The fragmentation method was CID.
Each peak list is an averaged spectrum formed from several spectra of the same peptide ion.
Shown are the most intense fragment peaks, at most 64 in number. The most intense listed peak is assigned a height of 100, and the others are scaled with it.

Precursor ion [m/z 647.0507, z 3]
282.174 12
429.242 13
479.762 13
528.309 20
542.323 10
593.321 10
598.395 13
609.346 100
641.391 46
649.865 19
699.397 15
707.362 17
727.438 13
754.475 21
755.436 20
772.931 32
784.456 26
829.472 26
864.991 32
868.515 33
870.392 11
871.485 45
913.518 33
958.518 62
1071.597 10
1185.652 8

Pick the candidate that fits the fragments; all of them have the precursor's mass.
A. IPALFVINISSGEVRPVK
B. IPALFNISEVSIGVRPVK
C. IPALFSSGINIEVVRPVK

A = IPALFVINISSGEVRPVK.

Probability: 99%
Annotation:
- 282.174: b3
- 429.242: internal PALF
- 479.762: y9^2
- 528.309: internal PALFV
- 542.323: b5
- 593.321: y11^2
- 598.395: y5
- 609.346: y17^3
- 641.391: b6
- 649.865: y12^2
- 699.397: y13^2
- 727.438: y6
- 754.475: b7
- 772.931: y14^2
- 784.456: y7
- 829.472: y15^2
- 864.991: y16^2
- 868.515: b8
- 871.485: y8
- 913.518: y17^2
- 958.518: y9
- 1071.597: y10